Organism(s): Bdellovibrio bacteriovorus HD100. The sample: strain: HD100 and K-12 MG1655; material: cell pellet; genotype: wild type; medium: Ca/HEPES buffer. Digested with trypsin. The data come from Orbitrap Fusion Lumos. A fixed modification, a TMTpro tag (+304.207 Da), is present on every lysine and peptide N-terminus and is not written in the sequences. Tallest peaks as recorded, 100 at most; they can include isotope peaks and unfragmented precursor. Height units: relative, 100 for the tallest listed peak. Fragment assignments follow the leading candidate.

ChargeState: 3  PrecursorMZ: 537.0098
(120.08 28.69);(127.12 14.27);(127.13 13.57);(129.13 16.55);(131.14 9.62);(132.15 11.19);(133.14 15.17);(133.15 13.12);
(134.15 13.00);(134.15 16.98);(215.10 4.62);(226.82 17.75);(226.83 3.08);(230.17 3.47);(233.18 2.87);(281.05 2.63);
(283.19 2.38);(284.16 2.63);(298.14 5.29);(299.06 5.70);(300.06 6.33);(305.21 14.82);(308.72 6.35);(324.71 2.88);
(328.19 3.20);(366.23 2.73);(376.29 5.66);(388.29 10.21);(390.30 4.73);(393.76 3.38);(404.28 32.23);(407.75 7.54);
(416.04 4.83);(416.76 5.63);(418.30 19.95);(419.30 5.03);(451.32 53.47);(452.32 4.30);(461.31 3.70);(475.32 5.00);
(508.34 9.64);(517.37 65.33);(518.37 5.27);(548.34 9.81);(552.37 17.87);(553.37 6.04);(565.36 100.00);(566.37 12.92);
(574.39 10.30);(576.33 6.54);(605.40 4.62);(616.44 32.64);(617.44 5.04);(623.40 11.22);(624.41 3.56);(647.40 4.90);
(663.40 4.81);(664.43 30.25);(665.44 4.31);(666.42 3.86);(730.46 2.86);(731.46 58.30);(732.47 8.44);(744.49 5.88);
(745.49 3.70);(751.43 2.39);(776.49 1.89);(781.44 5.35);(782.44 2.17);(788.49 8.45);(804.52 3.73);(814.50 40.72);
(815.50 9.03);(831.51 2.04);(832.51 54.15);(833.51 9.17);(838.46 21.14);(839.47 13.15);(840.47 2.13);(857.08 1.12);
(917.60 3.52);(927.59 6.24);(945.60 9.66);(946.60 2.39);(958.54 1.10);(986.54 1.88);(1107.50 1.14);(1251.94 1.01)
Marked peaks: 451.32 -> y1 +K; 565.36 -> y2 +N; 283.19 -> y2 2+; 664.43 -> y3 +V; 404.28 -> b1 +V; 517.37 -> b2 +I; 616.44 -> b3 +V; 731.46 -> b4 +D; 832.51 -> b5 +T; 945.60 -> b6 +L; 548.34 -> y2-NH3; 647.40 -> y3-NH3; 814.50 -> b5-H2O; 927.59 -> b6-H2O; 376.29 -> a1; 804.52 -> a5; 917.60 -> a6; 215.10 -> int VD; 328.19 -> int IVD; 305.21 -> cleaved tag; 127.12 -> tag reporter; 127.13 -> tag reporter; 129.13 -> tag reporter; 131.14 -> tag reporter; 132.15 -> tag reporter; 133.14 -> tag reporter; 133.15 -> tag reporter; 134.15 -> tag reporter; 134.15 -> tag reporter; 452.32 -> y1 M+1; 518.37 -> b2 M+1; 566.37 -> y2 M+1; 617.44 -> b3 M+1; 665.44 -> y3 M+1; 732.47 -> b4 M+1; 815.50 -> b5-H2O M+1; 833.51 -> b5 M+1; 946.60 -> b6 M+1
Likeliest peptide: VIVDTLVNK, probability 99%
Modified residues: only the fixed ones; Chemical formula: C61[13C]14H131N13[15N]4O20; Precursor mass error: -2.0 ppm; Bonds covered: 8 of 8; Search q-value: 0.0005; Protein match: Protein translocase subunit SecD (secD, Q6MKZ2); Residues: 548-556; Species: Bdellovibrio bacteriovorus; Residues the ladder does not order: none
Likely co-fragmented peptide: IFTDGFATK (3+, m/z 536.65): 552.37 -> y2; 623.40 -> y3; 666.42 -> b3; 781.44 -> b4; 838.46 -> b5